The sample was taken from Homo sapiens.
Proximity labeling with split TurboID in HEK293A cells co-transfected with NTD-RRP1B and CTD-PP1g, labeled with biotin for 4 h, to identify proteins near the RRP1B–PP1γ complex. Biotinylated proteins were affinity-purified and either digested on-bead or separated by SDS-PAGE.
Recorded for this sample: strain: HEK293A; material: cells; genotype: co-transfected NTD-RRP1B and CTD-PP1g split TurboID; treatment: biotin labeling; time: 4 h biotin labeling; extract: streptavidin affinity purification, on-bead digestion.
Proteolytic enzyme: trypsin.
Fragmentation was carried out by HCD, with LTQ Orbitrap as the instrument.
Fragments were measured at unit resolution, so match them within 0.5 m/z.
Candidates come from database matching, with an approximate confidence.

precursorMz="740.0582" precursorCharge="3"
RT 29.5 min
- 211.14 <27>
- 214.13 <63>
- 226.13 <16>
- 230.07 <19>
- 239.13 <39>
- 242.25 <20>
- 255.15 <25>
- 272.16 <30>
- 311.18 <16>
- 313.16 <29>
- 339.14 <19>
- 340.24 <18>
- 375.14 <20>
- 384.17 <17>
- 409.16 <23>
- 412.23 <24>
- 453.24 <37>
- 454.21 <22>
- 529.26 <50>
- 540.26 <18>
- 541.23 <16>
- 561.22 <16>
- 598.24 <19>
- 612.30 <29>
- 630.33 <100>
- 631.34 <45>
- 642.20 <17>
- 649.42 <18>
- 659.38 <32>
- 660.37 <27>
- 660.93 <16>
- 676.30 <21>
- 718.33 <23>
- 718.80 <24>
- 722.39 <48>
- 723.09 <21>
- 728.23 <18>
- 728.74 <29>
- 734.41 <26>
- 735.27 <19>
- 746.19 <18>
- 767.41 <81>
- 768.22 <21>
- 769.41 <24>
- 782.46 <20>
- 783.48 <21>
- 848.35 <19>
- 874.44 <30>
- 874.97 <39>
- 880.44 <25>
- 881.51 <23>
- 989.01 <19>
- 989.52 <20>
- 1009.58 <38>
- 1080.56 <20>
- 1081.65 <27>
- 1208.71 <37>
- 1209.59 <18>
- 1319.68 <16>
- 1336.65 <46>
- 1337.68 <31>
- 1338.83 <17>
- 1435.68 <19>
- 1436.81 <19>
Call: QLDNPSKVQQAELHTGSLPR
Conf.: 99%
PTMs: none
Monoisotopic mass: 2217.1502 Da
Mass error: +1.2 ppm
Explained intensity: 56%
Backbone bonds with an ion: 13 of 19
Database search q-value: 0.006
Taxon: Homo sapiens
Residues the ladder does not order: Q1-L2, D3-N4, P5-S6, G16-L18, P19-R20
Identified fragments:
| m/z | ion |
|---|---|
| 272.16 | y2 |
| 529.26 | y5 |
| 630.33 | y6 |
| 767.41 | y7 |
| 384.17 | y7++ |
| 880.44 | y8 |
| 1009.58 | y9 |
| 1080.56 | y10 |
| 1208.71 | y11 |
| 1336.65 | y12 |
| 1435.68 | y13 |
| 718.80 | y13++ |
| 782.46 | y14++ |
| 874.97 | y16++ |
| 989.01 | y18++ |
| 242.25 | b2 |
| 783.48 | b7 |
| 255.15 | y2-NH3 |
| 1319.68 | y12-NH3 |
| 339.14 | b3-H2O |
| 453.24 | b4-H2O |
| 660.93 | b12-H2O++ |
| 214.13 | a2 |
| 540.26 | a5 |
| 612.30 | y6-H2O or b17+++ |
| 734.41 | precursor-H2O+++ |
| 631.34 | y6 13C |
| 768.22 | y7 13C |
| 1337.68 | y12 13C |
| 1436.81 | y13 13C |